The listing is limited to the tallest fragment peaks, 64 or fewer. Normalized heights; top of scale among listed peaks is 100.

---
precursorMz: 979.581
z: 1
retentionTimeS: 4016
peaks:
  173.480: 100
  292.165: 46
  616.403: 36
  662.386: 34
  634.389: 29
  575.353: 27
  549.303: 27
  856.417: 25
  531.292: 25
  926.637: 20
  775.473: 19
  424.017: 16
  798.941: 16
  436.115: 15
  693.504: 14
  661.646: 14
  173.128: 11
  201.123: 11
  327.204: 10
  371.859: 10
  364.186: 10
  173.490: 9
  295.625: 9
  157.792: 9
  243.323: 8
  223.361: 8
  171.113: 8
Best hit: SLYKGLLSV
Probability: 99%
Modifications: none; Calculated monoisotopic mass: 978.5750 Da; Explained intensity: 36%; Protein: DNA repair and recombination protein RAD54B (RAD54B, Q9Y620); Residues: 618-626; Taxon: Homo sapiens; Measured neutral mass: 978.574 Da
Assigned peaks:
- y6+, 616.40
- b6+, 662.39
- a6+, 634.39
- b5+, 549.30
- b5-H2O+, 531.29
- b7+, 775.47
- a2+, 173.13
- b2+, 201.12
- b3+, 364.19

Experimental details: Derived from Homo sapiens. Recorded for this sample: run type: fraction series; strain: SK-N-MC expressing HLA-A*02:01; material: cells; health: Ewing sarcoma; treatment: untreated; extract: HLA class I peptides (bb7.2 immunoprecipitation); fraction: 5. Protease: none. Measured on Orbitrap Fusion.